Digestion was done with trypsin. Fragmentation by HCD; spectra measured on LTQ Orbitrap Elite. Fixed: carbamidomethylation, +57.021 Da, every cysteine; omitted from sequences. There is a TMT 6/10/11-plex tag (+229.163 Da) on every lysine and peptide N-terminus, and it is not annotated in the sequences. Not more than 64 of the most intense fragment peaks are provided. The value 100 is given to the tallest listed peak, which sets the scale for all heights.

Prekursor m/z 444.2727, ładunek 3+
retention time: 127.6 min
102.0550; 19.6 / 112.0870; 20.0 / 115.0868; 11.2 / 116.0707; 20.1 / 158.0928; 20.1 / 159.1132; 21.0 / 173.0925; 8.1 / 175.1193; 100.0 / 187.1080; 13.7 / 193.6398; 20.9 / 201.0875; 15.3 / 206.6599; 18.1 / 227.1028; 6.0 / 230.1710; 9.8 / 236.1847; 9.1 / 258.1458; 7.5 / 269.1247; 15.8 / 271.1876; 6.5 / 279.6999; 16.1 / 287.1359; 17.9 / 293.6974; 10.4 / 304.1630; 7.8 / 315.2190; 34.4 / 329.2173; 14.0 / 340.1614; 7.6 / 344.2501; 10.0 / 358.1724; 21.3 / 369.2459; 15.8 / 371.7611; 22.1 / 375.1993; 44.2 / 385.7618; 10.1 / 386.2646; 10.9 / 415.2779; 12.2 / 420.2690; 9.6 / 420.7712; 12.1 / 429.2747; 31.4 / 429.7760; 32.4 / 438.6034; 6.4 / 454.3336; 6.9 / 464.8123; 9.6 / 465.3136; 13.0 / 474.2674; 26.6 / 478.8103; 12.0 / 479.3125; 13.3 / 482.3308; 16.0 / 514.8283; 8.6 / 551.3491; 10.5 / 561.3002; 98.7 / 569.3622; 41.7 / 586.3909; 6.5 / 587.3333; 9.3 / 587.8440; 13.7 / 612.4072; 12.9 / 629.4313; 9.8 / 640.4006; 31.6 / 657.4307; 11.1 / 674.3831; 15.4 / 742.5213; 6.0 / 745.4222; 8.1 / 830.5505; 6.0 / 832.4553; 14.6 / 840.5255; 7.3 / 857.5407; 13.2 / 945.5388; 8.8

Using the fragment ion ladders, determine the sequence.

Given a precursor m/z of 444.2727 and a charge of 3+, the neutral mass equals 1329.796 Da.

y ions: C-terminus first, starting mass water plus a proton (19.018):
y1 175.1193: +156.1015 = R
y2 304.1630: +129.0437 = E
y3 375.1993: +71.0363 = A
y4 474.2674: +99.0681 = V
y5 561.3002: +87.0328 = S
y6 674.3831: +113.0829 = L/I
y7 745.4222: +71.0391 = A
y8 832.4553: +87.0331 = S
y9 945.5388: +113.0835 = L/I
Remaining mass between the last y ion and MH+: 385.26 = R with the terminal +229.16

Starting from a proton (1.007), the b series reads from the N-terminus:
b ion 586.3909: +585.3836 = a gap that this step does not resolve
b ion 657.4307: +71.0398 = A
b ion 857.5407: +200.1100 = possibly L/I + S, or T + V

This spectrum was matched to RISAISVAER, which has a computed mass of 1329.793 Da. Caveat: nothing in these steps tells L from I.

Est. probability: 99%
Peaks accounted for:
Imm-E: 102.0550
Imm-R-NH3: 112.0870
y(1)-NH3: 158.0928
int(SV-CO): 159.1132
int(AE-CO): 173.0925
y(1): 175.1193
int(SV): 187.1080
b(1)++: 193.6398
int(AE): 201.0875
whole tag: 230.1710
int(SVA): 258.1458
y(2)-NH3: 287.1359
b(3)++: 293.6974
y(2): 304.1630
b(4)++: 329.2173
y(3)-NH3: 358.1724
y(3): 375.1993
b(5)++: 385.7618
b(6)-H2O++: 420.2690
b(6)++: 429.2747
b(6)++ 13C: 429.7760
parent-NH3+++: 438.6034
y(4): 474.2674
b(7)++: 478.8103
b(7)++ 13C: 479.3125
b(2)-NH3: 482.3308
y(5): 561.3002
b(3)-NH3: 569.3622
b(3): 586.3909
a(4): 629.4313
b(4)-NH3: 640.4006
b(4): 657.4307
y(6): 674.3831
y(7): 745.4222
y(8): 832.4553
b(6)-NH3: 840.5255
b(6): 857.5407
y(9): 945.5388